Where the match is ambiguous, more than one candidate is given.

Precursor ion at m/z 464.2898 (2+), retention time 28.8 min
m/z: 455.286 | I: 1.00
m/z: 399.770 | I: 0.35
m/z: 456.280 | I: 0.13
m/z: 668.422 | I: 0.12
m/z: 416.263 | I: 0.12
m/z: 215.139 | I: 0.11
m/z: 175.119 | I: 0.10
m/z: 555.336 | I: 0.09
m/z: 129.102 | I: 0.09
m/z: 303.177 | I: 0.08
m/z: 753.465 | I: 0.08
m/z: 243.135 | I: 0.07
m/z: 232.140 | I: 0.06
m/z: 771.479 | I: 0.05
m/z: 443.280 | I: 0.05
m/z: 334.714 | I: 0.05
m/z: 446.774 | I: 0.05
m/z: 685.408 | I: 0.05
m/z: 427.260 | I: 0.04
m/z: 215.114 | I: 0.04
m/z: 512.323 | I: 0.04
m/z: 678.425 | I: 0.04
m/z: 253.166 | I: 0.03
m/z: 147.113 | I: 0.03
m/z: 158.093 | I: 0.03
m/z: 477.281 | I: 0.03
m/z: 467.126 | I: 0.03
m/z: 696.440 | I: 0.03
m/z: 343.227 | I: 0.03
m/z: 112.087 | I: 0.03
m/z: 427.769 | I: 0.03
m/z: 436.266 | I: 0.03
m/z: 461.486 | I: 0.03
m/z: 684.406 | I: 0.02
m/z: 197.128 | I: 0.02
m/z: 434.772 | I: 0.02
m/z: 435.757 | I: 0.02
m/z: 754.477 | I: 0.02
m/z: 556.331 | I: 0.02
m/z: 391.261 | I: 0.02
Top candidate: ELLRLAGR
Posterior probability: 99%
Modified residues: none
Molecular formula: C40H74N14O11
Theoretical neutral mass: 926.5661 Da
Mass error: -1.2 ppm
Bond coverage: 6 of 7
Precursor neutral mass: 926.565 Da
Order not shown by the fragments: L3-R4
Explained peaks:
ion	m/z
immonium R-NH3	112.087
y1-NH3	158.093
y1	175.119
y2-NH3	215.114
a2	215.139
y2	232.140
b2	243.135
y3	303.177
y6-NH3++	334.714
y6++	343.227
y7-NH3++	391.261
y7++	399.770
y4	416.263
precursor-H2O++	455.286
b4	512.323
y5-NH3	555.336
y6-NH3	668.422
b6-H2O	678.425
b6	696.440
b7	753.465

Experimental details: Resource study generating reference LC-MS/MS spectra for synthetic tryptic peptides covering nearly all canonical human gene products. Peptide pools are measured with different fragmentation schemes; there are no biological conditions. Sample details: run type: standard. These are HCD spectra. The sample consists of synthetic peptides.